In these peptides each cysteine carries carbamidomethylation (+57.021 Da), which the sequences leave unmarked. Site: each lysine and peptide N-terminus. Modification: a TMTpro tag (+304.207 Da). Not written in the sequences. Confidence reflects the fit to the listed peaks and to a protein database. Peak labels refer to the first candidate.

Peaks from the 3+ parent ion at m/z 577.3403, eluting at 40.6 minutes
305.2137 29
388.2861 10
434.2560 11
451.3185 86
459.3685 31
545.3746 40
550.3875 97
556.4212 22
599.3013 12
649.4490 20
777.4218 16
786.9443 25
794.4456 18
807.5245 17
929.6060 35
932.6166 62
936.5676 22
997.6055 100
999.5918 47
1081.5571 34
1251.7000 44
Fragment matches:
* 451.3185 = y(1)
* 550.3875 = y(2)
* 649.4490 = y(3)
* 807.5245 = y(5)
* 936.5676 = y(6)
* 794.4456 = b(4)
* 1081.5571 = b(7)
* 777.4218 = b(4)-17
* 305.2137 = intact tag
Match: RFADEGTVVK
Confidence in the match: 99%
Elemental formula: C65[13C]14H130N16[15N]4O22
Calculated monoisotopic mass: 1729.0020 Da
Matched intensity: 44%
Source protein: Putative E3 ubiquitin-protein ligase UBR7 (UBR7, Q8N806)
Residues: 389-398
Species: Homo sapiens
Precursor neutral mass: 1728.999 Da
Residues whose order the peaks leave open: R1-D4, G6-T7

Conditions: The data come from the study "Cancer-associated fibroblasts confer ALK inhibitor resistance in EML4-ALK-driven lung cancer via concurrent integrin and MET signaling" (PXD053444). Species: Homo sapiens. Urea lysis, reduction/alkylation, Lys-C digestion, TMTpro 16-plex labelling, pooling, high-pH reversed-phase fractionation into 24 concatenated fractions; nanoLC C18 120-min gradient, Q Exactive HF-X, top-20 DDA. Sample details: run type: fraction series; extract: whole proteome (no phospho-enrichment); tmt channels: vehicle (DMSO) or ALK inhibitor (AL1), monoculture or coculture with fibroblasts, 4 replicates each; fraction: 15.